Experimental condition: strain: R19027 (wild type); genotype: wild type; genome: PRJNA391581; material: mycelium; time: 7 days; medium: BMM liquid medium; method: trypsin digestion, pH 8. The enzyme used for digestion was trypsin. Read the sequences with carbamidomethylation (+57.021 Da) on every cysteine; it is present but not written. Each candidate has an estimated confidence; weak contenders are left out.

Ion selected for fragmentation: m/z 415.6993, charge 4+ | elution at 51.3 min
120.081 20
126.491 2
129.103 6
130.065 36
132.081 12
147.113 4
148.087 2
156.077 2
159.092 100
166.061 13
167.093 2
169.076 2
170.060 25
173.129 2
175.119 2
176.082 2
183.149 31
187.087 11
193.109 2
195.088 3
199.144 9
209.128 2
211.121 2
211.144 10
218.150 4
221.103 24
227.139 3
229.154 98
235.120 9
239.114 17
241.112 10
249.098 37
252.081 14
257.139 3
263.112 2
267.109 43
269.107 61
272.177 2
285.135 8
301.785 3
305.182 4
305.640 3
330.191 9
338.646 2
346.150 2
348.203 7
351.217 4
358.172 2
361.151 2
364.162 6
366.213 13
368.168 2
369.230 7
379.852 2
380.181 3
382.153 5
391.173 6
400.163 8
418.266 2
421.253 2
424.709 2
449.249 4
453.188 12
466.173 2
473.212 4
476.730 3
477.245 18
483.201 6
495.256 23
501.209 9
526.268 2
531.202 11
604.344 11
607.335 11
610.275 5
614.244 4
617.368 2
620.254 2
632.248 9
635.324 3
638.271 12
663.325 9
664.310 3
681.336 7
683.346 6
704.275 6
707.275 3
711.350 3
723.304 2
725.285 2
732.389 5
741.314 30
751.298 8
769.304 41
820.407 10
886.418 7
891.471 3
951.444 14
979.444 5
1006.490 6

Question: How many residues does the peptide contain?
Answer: Number of residues: 13.

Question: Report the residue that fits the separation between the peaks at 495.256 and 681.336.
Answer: Gap of 186.080 observed, consistent with residue mass 186.079 for tryptophan (W).

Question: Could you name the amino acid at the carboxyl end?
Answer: L/I (leucine or isoleucine).

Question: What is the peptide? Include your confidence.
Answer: MHFDTHPLWEHPL
Assignment confidence: 0.99

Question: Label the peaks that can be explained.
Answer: 120.081 immonium F | 159.092 immonium W | 211.121 TH-CO internal | 211.144 y2-H2O | 221.103 TH-H2O internal | 229.154 y2 | 235.120 HP internal | 239.114 TH internal | 241.112 a2 | 249.098 EH-H2O internal | 257.139 HF-CO internal | 267.109 EH internal | 269.107 b2 | 285.135 HF internal | 346.150 EHP-H2O internal | 348.203 y3-H2O | 364.162 EHP internal | 366.213 y3 | 400.163 HFD internal | 449.249 THPL internal | 453.188 WEH internal | 477.245 y4-H2O | 495.256 y4 | 501.209 HFDT internal | 526.268 PLWE internal | 531.202 b4 | 614.244 b5-H2O | 632.248 b5 | 663.325 y5-H2O | 681.336 y5 | 741.314 a6 | 751.298 b6-H2O | 769.304 b6 | 891.471 y7 | 951.444 a8 | 979.444 b8

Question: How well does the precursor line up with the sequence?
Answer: Computed m/z 415.6989, giving +1.0 ppm error.

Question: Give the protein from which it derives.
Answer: Aminotransferase class I/classII large domain-containing protein (SMACR_02605, A0A8S9A3N9), residues 553 to 565.

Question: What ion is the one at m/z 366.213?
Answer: m/z 366.213 is labelled y3, which refers to the last 3 residues (HPL), charge 1+.

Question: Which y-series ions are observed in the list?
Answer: y2, y3, y4, y5 and y7.